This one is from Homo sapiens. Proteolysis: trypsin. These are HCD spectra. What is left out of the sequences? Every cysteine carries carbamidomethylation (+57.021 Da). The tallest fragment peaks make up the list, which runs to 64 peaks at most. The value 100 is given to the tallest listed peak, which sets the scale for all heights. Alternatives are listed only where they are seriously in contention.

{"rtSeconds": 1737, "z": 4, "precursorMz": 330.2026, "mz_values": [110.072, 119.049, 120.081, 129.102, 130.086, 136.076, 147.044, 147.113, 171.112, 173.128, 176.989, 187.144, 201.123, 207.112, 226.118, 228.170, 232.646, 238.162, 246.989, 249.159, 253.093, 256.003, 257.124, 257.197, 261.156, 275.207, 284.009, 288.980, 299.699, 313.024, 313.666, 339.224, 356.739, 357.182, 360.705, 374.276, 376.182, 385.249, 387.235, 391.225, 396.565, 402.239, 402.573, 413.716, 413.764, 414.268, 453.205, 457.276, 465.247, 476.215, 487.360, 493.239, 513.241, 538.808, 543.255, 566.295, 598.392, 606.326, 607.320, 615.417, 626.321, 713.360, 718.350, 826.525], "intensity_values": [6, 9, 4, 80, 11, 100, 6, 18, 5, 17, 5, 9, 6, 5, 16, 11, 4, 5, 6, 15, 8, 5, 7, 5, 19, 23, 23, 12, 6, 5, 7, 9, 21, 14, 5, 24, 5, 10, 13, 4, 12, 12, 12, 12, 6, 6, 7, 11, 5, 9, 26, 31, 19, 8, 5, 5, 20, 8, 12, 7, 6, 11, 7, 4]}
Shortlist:
1. IKYSGGPQIVKK (99%)
Modified residues: none
Calculated monoisotopic mass: 1316.7816 Da
Matched intensity: 55%
Species: Homo sapiens
Neutral mass: 1316.781 Da
Residues whose order the peaks leave open: none
Ion assignments: 136.08 (immonium Y) | 129.10 (y(1)-H2O) | 487.36 (y(4)) | 374.28 (y(3)) | 275.21 (y(2)) | 356.74 (y(6)^2) | 598.39 (y(5)-NH3) | 147.11 (y(1)) | 226.12 (internal-PQ) | 387.24 (b(3)-H2O) | 402.57 (y(11)^3 13C) | 402.24 (y(11)^3) | 457.28 (y(9)^2) | 130.09 (y(1)-NH3) | 228.17 (internal-VK) | 385.25 (y(7)^2) | 538.81 (y(10)^2) | 606.33 (b(6)) | 615.42 (y(5)) | 413.76 (y(8)^2) | 299.70 (y(5)-NH3^2) | 257.20 (y(2)-H2O) | 238.16 (y(6)^3)